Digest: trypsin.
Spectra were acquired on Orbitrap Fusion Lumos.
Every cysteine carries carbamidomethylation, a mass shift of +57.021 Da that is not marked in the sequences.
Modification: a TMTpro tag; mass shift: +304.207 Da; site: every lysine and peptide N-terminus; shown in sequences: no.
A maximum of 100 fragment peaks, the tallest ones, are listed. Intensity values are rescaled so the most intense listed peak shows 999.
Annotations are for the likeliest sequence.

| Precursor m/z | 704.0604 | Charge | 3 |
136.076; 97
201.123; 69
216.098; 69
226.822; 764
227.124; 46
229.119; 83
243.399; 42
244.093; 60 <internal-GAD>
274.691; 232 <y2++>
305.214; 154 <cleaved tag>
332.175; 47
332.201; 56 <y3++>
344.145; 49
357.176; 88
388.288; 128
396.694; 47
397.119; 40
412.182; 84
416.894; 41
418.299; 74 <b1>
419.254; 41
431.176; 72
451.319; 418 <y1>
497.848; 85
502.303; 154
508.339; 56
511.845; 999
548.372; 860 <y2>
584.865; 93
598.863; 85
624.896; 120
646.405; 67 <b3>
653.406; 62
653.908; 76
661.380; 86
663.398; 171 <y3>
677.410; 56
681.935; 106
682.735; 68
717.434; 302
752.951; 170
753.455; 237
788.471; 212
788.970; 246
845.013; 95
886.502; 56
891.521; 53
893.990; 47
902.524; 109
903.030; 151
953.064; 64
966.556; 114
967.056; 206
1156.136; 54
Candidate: LDLVDAM(ox)IQGADPK
Assignment confidence: probable
Mods: oxidation on M7
Monoisotopic mass: 2109.1637 Da
Precursor mass error: -2.0 ppm
Intensity explained: 26%
Bond coverage: 5 of 13
Observed mass: 2109.159 Da
Residues whose order the peaks leave open: D2-L3, V4-A11